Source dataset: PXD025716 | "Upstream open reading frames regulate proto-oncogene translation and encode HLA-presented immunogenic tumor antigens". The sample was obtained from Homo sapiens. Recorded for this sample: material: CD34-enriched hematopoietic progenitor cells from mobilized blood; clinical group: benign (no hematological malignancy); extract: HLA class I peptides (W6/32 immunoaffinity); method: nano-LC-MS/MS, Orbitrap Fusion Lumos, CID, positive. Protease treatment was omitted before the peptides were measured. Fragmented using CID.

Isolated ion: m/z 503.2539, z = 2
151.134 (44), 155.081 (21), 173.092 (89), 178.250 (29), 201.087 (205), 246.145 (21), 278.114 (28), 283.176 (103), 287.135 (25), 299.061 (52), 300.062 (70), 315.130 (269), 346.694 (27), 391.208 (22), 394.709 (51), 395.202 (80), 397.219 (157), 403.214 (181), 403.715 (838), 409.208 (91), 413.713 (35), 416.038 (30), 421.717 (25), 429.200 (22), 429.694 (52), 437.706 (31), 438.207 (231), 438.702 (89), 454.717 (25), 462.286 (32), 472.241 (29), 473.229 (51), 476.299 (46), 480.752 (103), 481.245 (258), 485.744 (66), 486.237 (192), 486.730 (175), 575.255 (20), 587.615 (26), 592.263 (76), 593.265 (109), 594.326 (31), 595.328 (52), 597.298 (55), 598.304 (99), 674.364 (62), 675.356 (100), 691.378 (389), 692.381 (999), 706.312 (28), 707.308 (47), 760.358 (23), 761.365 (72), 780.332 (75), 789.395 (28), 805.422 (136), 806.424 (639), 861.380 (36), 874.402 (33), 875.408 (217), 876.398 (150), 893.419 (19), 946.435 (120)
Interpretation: AENPGKYNI (99%)
Theoretical neutral mass: 1004.4927 Da; Precursor error: +0.5 ppm; Matched intensity: 24%; Cleavages seen: 6 of 8; Neutral mass: 1004.493 Da
Assignments: a2 (173.092), b2 (201.087), y2 (246.145), internal PGK (283.176), a3 (287.135), b3 (315.130), internal NPGK (397.219), y7^2+ (403.214), y3 (409.208), b8^2+ (437.706), y5 (594.326), b6 (597.298), y6 (691.378), b7 (760.358), y7 (805.422), b8 (874.402)